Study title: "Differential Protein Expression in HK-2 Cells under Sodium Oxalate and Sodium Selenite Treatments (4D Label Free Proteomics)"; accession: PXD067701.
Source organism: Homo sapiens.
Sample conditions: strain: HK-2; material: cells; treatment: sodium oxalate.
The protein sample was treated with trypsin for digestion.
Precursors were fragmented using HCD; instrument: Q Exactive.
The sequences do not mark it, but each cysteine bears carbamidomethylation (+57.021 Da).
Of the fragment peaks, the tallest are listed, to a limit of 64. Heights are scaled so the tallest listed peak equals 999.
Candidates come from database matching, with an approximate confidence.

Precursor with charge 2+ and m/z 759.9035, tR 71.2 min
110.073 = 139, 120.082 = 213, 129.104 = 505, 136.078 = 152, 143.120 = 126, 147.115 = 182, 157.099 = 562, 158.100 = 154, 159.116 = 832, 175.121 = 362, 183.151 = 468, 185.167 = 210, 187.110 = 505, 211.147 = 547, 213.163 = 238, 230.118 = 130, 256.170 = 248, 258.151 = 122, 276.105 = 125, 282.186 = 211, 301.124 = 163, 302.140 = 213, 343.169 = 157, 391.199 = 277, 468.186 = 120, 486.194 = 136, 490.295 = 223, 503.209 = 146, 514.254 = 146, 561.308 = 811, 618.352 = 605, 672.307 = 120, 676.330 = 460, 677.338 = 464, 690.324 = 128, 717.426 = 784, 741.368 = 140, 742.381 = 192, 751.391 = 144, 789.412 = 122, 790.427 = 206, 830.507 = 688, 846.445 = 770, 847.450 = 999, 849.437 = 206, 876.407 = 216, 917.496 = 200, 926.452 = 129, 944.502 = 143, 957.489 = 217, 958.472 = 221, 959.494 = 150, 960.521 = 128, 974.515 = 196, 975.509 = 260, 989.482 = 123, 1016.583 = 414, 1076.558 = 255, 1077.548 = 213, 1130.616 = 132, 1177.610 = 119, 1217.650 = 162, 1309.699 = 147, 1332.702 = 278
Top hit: SVDSNWIVGATLEK [confident]
Elemental formula: C67H107N17O23
Mass error: +13.1 ppm
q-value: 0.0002
Protein: Mitochondrial import receptor subunit TOM40 homolog (TOMM40, O96008)
Protein positions: 317-330
Peptide ends: one end was not made by the enzyme
Order not fixed by the main ion series: S1-V2, T11-E13
Fragment ions:
- 129.104: y1-H2O
- 147.115: y1
- 159.116: a2
- 187.110: b2
- 230.118: internal GAT
- 258.151: y2-H2O
- 302.140: b3
- 486.194: b5-NH3
- 490.295: y4
- 503.209: b5
- 618.352: y6
- 717.426: y7
- 751.391: p-NH3 2+
- 830.507: y8
- 958.472: b9
- 1016.583: y9
- 1130.616: y10
- 1217.650: y11
- 1332.702: y12